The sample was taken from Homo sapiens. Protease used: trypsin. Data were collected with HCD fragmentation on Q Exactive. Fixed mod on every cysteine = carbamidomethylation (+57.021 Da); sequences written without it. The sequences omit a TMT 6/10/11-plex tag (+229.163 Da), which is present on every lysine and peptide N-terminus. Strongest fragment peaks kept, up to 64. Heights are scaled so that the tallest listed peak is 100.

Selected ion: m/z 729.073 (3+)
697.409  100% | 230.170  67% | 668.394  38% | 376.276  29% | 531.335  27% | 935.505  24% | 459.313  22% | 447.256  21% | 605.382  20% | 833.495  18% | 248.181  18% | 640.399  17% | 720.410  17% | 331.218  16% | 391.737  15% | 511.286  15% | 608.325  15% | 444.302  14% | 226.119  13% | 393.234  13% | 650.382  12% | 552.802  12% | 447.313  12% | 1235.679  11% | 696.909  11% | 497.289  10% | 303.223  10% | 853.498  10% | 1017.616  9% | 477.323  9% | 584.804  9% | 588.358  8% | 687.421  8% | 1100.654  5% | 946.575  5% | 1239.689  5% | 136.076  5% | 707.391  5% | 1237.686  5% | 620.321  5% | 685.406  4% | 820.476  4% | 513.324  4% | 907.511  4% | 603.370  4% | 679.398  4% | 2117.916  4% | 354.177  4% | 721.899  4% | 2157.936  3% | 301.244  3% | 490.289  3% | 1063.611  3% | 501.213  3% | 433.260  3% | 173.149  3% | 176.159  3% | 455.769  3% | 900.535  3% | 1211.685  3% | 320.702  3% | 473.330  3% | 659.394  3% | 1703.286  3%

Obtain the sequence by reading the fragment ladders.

The 3+ precursor at m/z 729.073 corresponds to a neutral mass of 2184.197 Da.

y ladder from the C-terminus, baseline water + proton = 19.018:
y1 376.276: +357.258 = K(+229.16)
y2 477.323: +101.047 = T
y3 605.382: +128.059 = Q
y4 720.410: +115.028 = D
y5 833.495: +113.085 = L/I
y6 946.575: +113.080 = L/I
y7 1017.616: +71.041 = A
Subtract the last y ion from the whole peptide (MH+): 1167.59 = an open gap

The b series goes from the N-terminus, and its starting value is a proton (1.007):
b1 331.218: +330.211 = T with the terminal +229.16
b2 444.302: +113.084 = L/I
b3 531.335: +87.033 = S
b4 668.394: +137.059 = H

Joining the ladders at b 668.394 and y 1017.616: 500.20 = an open gap

That gives TLSH[gap 500.20]ALLDQTK; these steps do not settle the rest. Any L could be I.

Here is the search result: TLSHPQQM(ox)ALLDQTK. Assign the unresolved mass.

500.20: PQQM(ox), 500.205 by calculation
Peptide mass: 2184.198 Da (calculated).

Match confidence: very strong
Annotation:
376.276,y1
477.323,y2
605.382,y3
720.410,y4
833.495,y5
946.575,y6
1017.616,y7
331.218,b1
444.302,b2
531.335,b3
668.394,b4
447.256,b6++
511.286,b7++
584.804,b8++
620.321,b9++
459.313,y2-H2O
588.358,y3-NH3
1100.654,y8-CH4SO
513.324,b3-H2O
650.382,b4-H2O
303.223,a1
640.399,a4
226.119,internal PQ
354.177,internal PQQ
501.213,internal PQQM(ox)
230.170,whole tag